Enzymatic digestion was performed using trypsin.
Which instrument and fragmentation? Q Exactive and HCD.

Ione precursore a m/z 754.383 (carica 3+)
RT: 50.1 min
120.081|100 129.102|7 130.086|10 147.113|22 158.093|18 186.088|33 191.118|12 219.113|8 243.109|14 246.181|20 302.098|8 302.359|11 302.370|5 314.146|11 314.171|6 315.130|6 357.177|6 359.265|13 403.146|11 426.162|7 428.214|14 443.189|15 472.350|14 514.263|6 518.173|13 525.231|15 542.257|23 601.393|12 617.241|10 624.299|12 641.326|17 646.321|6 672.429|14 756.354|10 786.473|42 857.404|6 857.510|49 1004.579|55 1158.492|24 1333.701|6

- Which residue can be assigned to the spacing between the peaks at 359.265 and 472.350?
  Between the peaks lies a gap of 113.085, matching leucine or isoleucine (L/I), for which the residue mass is 113.084.

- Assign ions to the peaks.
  {"imm(F)": 120.081, "y1-18": 129.102, "y1-17": 130.086, "y1": 147.113, "a2": 158.093, "b2": 186.088, "FA-28 internal": 191.118, "FA internal": 219.113, "b3": 243.109, "y2": 246.181, "ADD internal": 302.098, "b4": 314.146, "VVD internal": 314.171, "NAE internal": 315.130, "GAEV internal": 357.177, "y3": 359.265, "DTAD internal": 403.146, "b5-17": 426.162, "NAEL internal": 428.214, "b5": 443.189, "y4": 472.350, "a6": 514.263, "b6-17": 525.231, "b6": 542.257, "y5": 601.393, "b7-17": 624.299, "b7": 641.326, "y6": 672.429, "b8": 756.354, "y7": 786.473, "b9": 857.404, "y8": 857.510, "y9": 1004.579, "b12": 1158.492, "y12": 1333.701}

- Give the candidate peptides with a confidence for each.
  NAGAEVVDTADDVFANAELIVK, probability 0.99

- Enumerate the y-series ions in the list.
  y1, y2, y3, y4, y5, y6, y7, y8, y9 and y12.

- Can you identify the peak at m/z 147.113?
  You are looking at y1 at m/z 147.113, which corresponds to the last residue (K), charge 1+.

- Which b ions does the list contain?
  b2, b3, b4, b5, b6, b7, b8, b9 and b12.

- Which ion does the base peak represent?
  The peak at m/z 120.081 belongs to imm(F), i.e. the immonium ion of phenylalanine.